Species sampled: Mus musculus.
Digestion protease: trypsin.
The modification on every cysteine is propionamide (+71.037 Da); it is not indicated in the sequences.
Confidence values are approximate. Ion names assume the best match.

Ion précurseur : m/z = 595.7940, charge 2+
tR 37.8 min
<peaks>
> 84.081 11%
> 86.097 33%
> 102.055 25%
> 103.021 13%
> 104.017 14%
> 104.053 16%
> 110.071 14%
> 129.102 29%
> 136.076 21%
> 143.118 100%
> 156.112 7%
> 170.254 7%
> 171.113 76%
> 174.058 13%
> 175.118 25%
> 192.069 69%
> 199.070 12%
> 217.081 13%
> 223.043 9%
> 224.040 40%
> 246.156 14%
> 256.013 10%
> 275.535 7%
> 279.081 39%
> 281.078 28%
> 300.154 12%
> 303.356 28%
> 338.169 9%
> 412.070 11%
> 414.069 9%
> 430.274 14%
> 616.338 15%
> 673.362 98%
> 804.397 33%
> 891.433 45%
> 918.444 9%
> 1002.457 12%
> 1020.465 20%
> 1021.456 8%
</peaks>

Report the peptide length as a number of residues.
Residue count: 12.

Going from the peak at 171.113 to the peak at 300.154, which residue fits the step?
Gap 129.041: glutamate (E), residue mass 129.043.

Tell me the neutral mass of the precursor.
The value is 1189.573 Da, the product of (m/z − 1.00728) and 2.

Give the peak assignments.
175.118 -> y1, 246.156 -> y2, 430.274 -> y4, 616.338 -> y6, 673.362 -> y7, 804.397 -> y8, 891.433 -> y9, 1020.465 -> y10, 171.113 -> b2, 300.154 -> b3, 1002.457 -> y10-H2O, 143.118 -> a2, 199.070 -> internal ES-H2O, 217.081 -> internal ES, 86.097 -> imm. L/I, 102.055 -> imm. E, 104.053 -> imm. M

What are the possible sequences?
1. GLESMGGEALAR (0.99)

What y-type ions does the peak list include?
y1, y2, y4, y6, y7, y8, y9 and y10.

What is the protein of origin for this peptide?
Formin-like protein 3 (Fmnl3, Q6ZPF4), residues 477 to 488.